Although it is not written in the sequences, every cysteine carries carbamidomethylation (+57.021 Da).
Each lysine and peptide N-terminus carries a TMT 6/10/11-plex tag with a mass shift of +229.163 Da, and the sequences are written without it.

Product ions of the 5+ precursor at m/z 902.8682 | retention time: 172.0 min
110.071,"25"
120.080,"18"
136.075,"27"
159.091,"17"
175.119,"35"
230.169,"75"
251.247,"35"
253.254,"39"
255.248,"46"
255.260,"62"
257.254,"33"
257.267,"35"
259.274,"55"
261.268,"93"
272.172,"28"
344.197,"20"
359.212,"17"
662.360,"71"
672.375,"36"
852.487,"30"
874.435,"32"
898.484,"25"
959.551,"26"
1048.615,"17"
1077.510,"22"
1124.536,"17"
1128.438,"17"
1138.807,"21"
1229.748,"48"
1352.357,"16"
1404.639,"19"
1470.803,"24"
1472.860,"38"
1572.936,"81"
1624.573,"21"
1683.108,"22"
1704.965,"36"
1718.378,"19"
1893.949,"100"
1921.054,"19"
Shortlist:
- EIAELSKPFVMVNVLDDEEPEGEKYSPDGGYIPR (prob. 0.90)
PTMs: only the fixed ones
Theoretical neutral mass: 4509.3234 Da
Error: -4.2 ppm
Bonds covered: 11 of 33
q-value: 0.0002
Neutral mass: 4509.305 Da
Identified fragments:
1893.949 y15
1572.936 b10
230.169 whole tag
662.360 y6
1229.748 b7
672.375 b4
175.119 y1
874.435 y8
852.487 b11++
272.172 y2
136.075 immonium Y
344.197 int(PFV)
120.080 immonium F
359.212 b1
1124.536 y10

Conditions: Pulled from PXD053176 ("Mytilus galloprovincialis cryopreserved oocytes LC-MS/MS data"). The biological material was derived from Mytilus galloprovincialis. The protein sample was treated with trypsin for digestion. The data come from LTQ Orbitrap Elite.